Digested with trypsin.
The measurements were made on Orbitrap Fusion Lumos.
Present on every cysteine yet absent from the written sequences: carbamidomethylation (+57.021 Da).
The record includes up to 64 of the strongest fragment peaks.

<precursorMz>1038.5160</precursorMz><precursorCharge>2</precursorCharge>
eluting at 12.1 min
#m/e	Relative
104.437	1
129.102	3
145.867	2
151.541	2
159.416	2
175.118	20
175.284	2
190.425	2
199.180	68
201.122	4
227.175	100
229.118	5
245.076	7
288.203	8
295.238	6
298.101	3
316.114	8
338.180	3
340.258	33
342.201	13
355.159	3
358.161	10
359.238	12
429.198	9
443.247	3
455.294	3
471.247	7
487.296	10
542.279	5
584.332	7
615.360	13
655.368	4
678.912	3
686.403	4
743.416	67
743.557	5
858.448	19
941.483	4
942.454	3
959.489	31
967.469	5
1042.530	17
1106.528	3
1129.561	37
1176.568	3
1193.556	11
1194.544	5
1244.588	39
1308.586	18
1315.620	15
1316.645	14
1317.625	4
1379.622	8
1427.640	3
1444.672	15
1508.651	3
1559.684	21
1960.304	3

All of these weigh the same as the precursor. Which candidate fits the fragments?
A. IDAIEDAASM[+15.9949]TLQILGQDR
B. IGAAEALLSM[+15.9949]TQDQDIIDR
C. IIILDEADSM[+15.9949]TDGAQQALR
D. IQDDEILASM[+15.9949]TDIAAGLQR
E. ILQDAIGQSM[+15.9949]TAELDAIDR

Which one? C, IIILDEADSM[+15.9949]TDGAQQALR.

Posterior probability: 99%
Peak assignments: 175.118 (y1+), 199.180 (a2+), 201.122 (int(LD-CO)), 227.175 (b2+), 229.118 (int(LD)), 245.076 (int(DE)), 288.203 (y2+), 298.101 (int(DEA-H2O)), 316.114 (int(DEA)), 340.258 (b3+), 342.201 (int(ILD)), 358.161 (int(LDE)), 359.238 (y3+), 429.198 (int(LDEA)), 471.247 (y9-H2O++), 487.296 (y4+), 615.360 (y5+), 686.403 (y6+), 743.416 (y7+), 858.448 (y8+), 941.483 (y9-H2O+), 942.454 (y9-NH3+), 959.489 (y9+), 1042.530 (y10-CH4SO+), 1106.528 (y10+), 1129.561 (y11-CH4SO+), 1193.556 (y11+), 1244.588 (y12-CH4SO+), 1308.586 (y12+), 1315.620 (b12-H2O+), 1379.622 (y13+), 1444.672 (y14-CH4SO+), 1508.651 (y14+), 1559.684 (y15-CH4SO+)